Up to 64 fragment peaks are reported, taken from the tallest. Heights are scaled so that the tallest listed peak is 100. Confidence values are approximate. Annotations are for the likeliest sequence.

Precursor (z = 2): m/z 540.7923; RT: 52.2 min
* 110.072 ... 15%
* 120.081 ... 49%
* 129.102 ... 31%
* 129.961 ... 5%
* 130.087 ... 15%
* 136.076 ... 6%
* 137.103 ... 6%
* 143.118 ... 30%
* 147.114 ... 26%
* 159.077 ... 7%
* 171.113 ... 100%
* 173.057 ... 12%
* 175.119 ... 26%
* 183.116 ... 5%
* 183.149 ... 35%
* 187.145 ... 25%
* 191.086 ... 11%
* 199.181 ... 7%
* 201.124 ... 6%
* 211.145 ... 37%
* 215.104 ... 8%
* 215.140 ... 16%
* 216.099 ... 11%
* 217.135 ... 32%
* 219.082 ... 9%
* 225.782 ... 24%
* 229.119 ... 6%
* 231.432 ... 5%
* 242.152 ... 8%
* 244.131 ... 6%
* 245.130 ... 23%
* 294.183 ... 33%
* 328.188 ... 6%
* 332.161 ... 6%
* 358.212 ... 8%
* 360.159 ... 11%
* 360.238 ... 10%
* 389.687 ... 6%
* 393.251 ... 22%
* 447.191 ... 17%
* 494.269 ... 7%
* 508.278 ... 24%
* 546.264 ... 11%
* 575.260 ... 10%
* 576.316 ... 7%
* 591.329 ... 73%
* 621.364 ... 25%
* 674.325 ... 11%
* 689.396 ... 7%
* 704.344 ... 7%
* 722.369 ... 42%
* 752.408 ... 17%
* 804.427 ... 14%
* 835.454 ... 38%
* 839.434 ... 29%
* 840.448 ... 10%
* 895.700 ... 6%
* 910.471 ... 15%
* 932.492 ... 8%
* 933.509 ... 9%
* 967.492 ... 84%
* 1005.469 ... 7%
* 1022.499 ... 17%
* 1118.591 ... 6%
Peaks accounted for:
  120.08 imm. F
  129.10 y1-H2O
  130.09 y1-NH3
  143.12 a2
  147.11 y1
  171.11 b2
  216.10 internal GAS
  242.15 b3
  294.18 y2
  328.19 internal LDV
  360.16 internal MLD
  393.25 y3
  447.19 internal SMLD
  508.28 y4
  621.36 y5
  752.41 y6
  839.43 y7
  910.47 y8
  967.49 y9
Peptide: IGASMLDVFK
P(correct): 99%
Next best: n/a
Mods: none
Molecular formula: C49H81N11O14S
Error: +1.4 ppm
Matched intensity: 46%
Backbone bonds with an ion: 9 of 9
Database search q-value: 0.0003
Observed mass: 1079.570 Da
Stretches of unproven order: none

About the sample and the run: The protein sample was treated with trypsin for digestion. Peptide fragmentation: HCD.